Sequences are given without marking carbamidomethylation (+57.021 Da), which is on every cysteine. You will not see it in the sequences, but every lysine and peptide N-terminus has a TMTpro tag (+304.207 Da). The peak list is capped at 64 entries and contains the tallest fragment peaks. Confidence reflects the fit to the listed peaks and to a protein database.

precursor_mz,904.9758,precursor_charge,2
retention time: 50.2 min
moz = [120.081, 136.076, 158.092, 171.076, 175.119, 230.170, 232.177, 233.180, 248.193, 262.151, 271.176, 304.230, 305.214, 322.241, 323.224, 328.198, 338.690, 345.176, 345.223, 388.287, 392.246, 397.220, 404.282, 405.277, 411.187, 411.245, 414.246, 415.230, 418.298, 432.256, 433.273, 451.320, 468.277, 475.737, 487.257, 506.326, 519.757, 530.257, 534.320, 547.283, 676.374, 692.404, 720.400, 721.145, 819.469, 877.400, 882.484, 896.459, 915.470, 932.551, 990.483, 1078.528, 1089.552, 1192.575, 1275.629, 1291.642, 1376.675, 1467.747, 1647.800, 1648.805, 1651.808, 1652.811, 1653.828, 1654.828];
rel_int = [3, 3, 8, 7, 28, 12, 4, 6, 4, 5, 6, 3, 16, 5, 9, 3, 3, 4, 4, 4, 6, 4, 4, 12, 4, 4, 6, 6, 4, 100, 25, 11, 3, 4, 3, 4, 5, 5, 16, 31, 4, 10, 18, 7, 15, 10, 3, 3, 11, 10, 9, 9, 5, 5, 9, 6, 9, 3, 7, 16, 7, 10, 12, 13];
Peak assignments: y(1) 175.119, y(3) 345.223, y(4) 432.256, y(5) 547.283, y(9) 877.400, y(10) 990.483, y(11) 1089.552, y(12) 1275.629, y(13) 1376.675, b(1) 433.273, b(2) 534.320, b(3) 720.400, b(4) 819.469, b(5) 932.551, y(1)-NH3 158.092, y(2)-NH3 271.176, y(3)-NH3 328.198, y(4)-H2O 414.246, y(4)-NH3 415.230, y(5)-NH3 530.257, a(1) 405.277, a(2) 506.326, a(3) 692.404, precursor-NH3²⁺ 896.459, whole tag 305.214
Match: QTWVITGGDDSGIR, 0.99
Modified residues: only the fixed ones
Molecular formula: C72[13C]7H126N20[15N]2O26
Bonds covered: 9 of 13
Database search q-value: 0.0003
Protein match: tRNA (34-2'-O)-methyltransferase regulator WDR6 (Wdr6, Q5XFW6)
Observed mass: 1807.937 Da
Order not shown by the fragments: T6-D9, G12-I13

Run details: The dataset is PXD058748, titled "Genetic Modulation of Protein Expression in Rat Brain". Source species: Rattus norvegicus. Sample details: material: whole brain. Digestion: trypsin. Fragmentation: HCD; instrument: Orbitrap Fusion.